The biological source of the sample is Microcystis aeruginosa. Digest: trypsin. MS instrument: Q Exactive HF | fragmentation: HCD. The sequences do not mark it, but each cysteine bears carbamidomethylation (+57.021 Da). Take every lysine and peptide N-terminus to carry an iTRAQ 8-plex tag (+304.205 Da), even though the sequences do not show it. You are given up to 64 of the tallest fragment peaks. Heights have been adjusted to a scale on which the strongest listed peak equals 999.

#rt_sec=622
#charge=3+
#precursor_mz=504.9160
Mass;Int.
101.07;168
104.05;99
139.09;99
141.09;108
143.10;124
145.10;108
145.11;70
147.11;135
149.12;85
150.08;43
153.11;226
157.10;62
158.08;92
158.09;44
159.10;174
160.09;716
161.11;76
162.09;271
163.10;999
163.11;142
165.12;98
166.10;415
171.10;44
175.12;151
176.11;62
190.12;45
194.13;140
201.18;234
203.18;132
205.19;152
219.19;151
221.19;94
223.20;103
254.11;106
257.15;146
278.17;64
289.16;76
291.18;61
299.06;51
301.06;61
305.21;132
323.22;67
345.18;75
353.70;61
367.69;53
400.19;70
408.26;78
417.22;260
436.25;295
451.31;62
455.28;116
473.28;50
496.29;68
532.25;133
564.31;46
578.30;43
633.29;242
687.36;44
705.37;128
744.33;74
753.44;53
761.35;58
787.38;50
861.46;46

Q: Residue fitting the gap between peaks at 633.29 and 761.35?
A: The match is glutamine (Q): gap 128.06, residue mass 128.06.

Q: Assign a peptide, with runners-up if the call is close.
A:
* MQTSQTDQNR (confidence 0.99)

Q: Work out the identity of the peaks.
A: 175.12 y1; 289.16 y2; 417.22 y3; 532.25 y4; 633.29 y5; 761.35 y6; 436.25 b1; 564.31 b2; 158.09 y1-NH3; 400.19 y3-NH3; 744.33 y6-NH3; 408.26 a1; 101.07 Q immonium; 104.05 M immonium

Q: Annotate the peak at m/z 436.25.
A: m/z 436.25 is assigned as b1, that is, the first residue (M), charge 1+.